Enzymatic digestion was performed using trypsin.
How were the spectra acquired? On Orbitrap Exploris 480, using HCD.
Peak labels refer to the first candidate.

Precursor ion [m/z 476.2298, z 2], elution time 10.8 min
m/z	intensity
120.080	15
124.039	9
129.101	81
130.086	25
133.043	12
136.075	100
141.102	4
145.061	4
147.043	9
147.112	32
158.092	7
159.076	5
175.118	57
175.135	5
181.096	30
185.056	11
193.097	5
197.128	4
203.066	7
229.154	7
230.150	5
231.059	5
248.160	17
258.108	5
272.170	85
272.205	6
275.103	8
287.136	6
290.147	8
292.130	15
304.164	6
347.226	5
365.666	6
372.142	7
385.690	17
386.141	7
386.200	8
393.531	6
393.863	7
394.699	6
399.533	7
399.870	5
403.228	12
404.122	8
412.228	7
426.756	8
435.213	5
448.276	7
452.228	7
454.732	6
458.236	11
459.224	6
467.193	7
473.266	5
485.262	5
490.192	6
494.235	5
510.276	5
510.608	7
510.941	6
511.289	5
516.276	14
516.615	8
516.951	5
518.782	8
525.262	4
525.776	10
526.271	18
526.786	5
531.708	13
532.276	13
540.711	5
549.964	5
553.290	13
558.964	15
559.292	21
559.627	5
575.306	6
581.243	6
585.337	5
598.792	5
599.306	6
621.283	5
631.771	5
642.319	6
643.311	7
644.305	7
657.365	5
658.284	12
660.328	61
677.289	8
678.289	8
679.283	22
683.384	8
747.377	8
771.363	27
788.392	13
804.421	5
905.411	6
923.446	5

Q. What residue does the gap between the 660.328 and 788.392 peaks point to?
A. Subtraction gives 128.064, which matches the residue mass of glutamine (Q) (128.059).

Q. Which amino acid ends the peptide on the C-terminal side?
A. R (arginine).

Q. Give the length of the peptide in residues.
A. Residue count: 7.

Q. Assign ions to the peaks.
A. 136.075 immonium Y, 158.092 y1-NH3, 175.118 y1, 275.103 b2-NH3, 287.136 y2-NH3, 292.130 b2, 304.164 y2, 385.690 y6-H2O++, 386.200 y3-NH3, 394.699 y6++, 403.228 y3, 532.276 y4, 642.319 y5-H2O, 643.311 y5-NH3, 660.328 y5, 771.363 y6-NH3, 788.392 y6

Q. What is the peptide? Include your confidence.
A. YQQEVER - 0.99